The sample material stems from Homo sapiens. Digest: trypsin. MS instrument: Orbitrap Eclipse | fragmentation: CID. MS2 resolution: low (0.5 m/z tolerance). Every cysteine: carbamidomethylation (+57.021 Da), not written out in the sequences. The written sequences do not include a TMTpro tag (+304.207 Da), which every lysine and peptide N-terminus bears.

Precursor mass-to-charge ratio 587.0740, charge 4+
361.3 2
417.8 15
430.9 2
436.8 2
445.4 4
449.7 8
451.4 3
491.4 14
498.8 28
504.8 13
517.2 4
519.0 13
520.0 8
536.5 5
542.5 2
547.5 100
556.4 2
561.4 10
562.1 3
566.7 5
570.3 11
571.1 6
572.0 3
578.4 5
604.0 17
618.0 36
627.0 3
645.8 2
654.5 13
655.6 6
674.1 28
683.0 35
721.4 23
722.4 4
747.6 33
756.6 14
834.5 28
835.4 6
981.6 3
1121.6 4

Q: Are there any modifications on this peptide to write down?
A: Yes. On the peptide: oxidation on M11.

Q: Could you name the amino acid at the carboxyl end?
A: The residue is lysine (K).

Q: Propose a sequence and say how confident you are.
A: TGEEIFGTIGM[Oxidation]RPNAK (prob. 0.99)

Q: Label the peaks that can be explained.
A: 451.4 -> y1, 519.0 -> y6^2, 547.5 -> y7^2, 604.0 -> y8^2, 654.5 -> y9^2, 683.0 -> y10^2, 756.6 -> y11^2, 504.8 -> y11^3, 542.5 -> y12^3, 721.4 -> b4, 834.5 -> b5, 417.8 -> b5^2, 981.6 -> b6, 491.4 -> b6^2, 570.3 -> b8^2, 627.0 -> b9^2, 674.1 -> y10-H2O^2, 747.6 -> y11-H2O^2, 498.8 -> y11-H2O^3, 1121.6 -> b8-H2O, 561.4 -> b8-H2O^2, 618.0 -> b9-H2O^2, 722.4 -> b4 M+1, 835.4 -> b5 M+1

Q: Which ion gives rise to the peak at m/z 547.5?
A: Peak m/z 547.5 -> y7^2: the last 7 residues (GMRPNAK), charge 2+.